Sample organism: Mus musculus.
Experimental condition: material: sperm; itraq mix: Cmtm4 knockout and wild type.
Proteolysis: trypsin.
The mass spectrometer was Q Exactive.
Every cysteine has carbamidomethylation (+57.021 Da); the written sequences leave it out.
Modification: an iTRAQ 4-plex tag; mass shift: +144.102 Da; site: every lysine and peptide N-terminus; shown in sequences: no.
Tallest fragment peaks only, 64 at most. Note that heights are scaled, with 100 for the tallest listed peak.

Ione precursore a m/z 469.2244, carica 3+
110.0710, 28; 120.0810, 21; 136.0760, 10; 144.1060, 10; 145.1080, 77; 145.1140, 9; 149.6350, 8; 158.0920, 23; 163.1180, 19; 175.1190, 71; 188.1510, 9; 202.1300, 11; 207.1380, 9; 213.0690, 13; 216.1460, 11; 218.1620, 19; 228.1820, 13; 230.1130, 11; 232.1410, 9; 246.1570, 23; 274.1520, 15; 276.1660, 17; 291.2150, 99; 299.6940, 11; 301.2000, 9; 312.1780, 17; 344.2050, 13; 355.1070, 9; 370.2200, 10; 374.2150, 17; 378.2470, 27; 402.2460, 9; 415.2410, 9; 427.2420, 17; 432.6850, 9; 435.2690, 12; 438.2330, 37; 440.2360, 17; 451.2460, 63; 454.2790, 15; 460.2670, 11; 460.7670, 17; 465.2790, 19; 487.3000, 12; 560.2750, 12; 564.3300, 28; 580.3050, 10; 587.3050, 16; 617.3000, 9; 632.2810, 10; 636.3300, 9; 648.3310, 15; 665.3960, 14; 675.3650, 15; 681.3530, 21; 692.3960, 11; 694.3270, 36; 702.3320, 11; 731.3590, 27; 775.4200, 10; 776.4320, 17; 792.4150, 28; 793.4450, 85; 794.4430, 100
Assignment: AAGTDGSDFQHR (99%)
Theoretical neutral mass: 1404.6504 Da | Precursor error: +0.7 ppm | Intensity explained: 25% | Backbone bonds with an ion: 9 of 11 | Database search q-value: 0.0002 | Source protein: Protein jagunal homolog 1 (Jagn1, Q5XKN4) | Residues: 9-20 | Protein's organism: Mus musculus | Neutral mass: 1404.651 Da | Residues whose order the peaks leave open: A2-G3, T4-D5
Peak annotations: whole tag 145.1080, y1 175.1190, imm(H) 110.0710, y1-NH3 158.0920, imm(F) 120.0810, y3 440.2360, b4-H2O 427.2420, y2 312.1780, y4 587.3050, b3 344.2050, b5 560.2750, b1 216.1460, y5 702.3320, b6 617.3000, a1 188.1510